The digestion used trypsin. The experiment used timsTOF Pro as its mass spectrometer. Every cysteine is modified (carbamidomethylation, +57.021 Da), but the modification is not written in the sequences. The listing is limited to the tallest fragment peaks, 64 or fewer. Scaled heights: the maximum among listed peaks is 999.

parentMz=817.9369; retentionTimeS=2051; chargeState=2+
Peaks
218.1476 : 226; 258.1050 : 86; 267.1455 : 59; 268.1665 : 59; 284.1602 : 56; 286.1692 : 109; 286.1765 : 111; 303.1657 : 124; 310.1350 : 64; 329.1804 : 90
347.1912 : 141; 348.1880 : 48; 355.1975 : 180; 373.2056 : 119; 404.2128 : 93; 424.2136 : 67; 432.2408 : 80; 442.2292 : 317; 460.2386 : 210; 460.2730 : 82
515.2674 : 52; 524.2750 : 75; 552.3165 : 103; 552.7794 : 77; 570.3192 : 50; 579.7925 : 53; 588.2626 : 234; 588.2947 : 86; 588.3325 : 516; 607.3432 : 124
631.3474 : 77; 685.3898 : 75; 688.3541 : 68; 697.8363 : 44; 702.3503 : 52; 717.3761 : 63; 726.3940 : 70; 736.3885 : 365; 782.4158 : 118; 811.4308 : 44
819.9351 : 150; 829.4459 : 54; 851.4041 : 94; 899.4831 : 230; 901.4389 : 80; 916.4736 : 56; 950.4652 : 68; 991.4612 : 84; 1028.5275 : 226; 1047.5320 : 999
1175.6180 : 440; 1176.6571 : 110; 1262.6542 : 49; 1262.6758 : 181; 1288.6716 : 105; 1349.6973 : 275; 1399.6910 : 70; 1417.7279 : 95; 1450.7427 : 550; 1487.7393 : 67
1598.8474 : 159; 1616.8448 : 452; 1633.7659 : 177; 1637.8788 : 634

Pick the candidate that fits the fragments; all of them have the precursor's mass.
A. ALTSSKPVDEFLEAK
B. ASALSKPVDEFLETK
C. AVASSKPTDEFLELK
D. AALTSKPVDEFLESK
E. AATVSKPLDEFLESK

The answer is A. b and y ions matched in the spectrum: 24 for A, 1 for B, 3 for C, 1 for D and 1 for E.

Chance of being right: 0.99
Peak assignments:
  218.15 y2
  268.17 b3-H2O
  286.18 b3
  303.17 internal-SSK
  329.18 y3-H2O
  347.19 y3
  355.20 b4-H2O
  373.21 b4
  404.21 internal-TSSK
  432.24 a5
  442.23 b5-H2O
  460.24 b5
  460.27 y4
  515.27 y9-H2O(2+)
  524.28 y9(2+)
  570.32 b6-H2O
  579.79 b11-NH3(2+)
  588.26 internal-PVDEF
  588.29 b11(2+)
  588.33 b6
  607.34 y5
  685.39 b7
  736.39 y6
  782.42 y14(2+)
  851.40 y7
  899.48 b9
  950.47 y8
  1028.53 b10
  1047.53 y9
  1175.62 y10
  1262.65 y11
  1288.67 b12
  1349.70 y12
  1399.69 b13-H2O
  1417.73 b13
  1450.74 y13